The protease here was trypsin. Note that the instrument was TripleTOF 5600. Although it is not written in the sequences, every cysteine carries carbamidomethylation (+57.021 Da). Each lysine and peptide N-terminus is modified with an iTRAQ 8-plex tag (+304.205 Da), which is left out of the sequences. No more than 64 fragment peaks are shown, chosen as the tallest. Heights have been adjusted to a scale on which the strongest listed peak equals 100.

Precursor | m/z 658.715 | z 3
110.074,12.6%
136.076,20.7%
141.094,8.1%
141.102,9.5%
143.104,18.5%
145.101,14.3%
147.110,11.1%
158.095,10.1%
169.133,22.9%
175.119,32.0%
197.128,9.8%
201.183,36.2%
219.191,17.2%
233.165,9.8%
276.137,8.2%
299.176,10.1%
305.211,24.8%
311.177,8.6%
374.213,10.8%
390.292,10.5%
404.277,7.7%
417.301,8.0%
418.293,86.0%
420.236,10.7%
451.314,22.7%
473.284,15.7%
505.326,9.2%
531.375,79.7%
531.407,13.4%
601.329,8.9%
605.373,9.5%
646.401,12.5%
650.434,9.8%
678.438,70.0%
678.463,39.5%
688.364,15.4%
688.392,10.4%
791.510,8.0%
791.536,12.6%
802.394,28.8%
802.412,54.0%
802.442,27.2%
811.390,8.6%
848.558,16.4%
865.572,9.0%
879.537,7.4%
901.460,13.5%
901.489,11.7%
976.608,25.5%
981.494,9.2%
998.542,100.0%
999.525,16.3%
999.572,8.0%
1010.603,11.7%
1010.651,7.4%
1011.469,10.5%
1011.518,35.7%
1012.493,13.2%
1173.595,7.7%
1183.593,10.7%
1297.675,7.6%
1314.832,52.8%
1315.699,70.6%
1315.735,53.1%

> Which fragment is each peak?
175.119 is y1 +R, 374.213 is y3 +AQ, 473.284 is y4 +V, 601.329 is y5 +Q, 688.364 is y6 +S, 802.412 is y7 +N, 901.489 is y8 +V, 998.542 is y9 +P, 1183.593 is y11 +GQ, 418.293 is b1 +I, 531.375 is b2 +I, 678.438 is b3 +F, 791.536 is b4 +I, 848.558 is b5 +G, 976.608 is b6 +Q, 158.095 is y1-NH3, 981.494 is y9-NH3, 169.133 is internal PV-CO, 197.128 is internal PV, 305.211 is whole tag

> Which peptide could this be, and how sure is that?
1. IIFIGQPVNSQVAQR: 99%